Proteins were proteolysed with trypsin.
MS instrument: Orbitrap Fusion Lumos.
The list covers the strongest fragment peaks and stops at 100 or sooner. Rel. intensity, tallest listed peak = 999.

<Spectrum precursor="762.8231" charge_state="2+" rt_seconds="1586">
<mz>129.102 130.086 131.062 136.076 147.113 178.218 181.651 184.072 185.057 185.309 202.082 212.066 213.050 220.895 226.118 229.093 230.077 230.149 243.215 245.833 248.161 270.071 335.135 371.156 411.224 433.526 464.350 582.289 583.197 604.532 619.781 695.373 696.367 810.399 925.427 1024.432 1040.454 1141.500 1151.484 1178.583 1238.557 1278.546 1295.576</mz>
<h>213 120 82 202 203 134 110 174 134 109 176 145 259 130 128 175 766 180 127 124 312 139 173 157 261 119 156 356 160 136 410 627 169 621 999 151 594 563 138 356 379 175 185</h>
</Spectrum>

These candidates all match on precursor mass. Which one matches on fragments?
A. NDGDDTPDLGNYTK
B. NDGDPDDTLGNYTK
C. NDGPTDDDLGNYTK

Pick C, NDGPTDDDLGNYTK. Compare the matched b and y ions: 10 for A, 9 for B and 13 for C.

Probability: 0.99
Fragment assignments: y1-H2O 129.10; y1-NH3 130.09; immonium Y 136.08; y1 147.11; a2 202.08; b2-H2O 212.07; b2-NH3 213.05; b2 230.08; y2-H2O 230.15; y2 248.16; b3-NH3 270.07; int. GNY 335.14; int. DGPT 371.16; y3 411.22; y5 582.29; b6-NH3 583.20; y11²⁺ 619.78; y6 695.37; y7 810.40; y8 925.43; y9 1040.45; y10 1141.50; y11 1238.56; y12-NH3 1278.55; y12 1295.58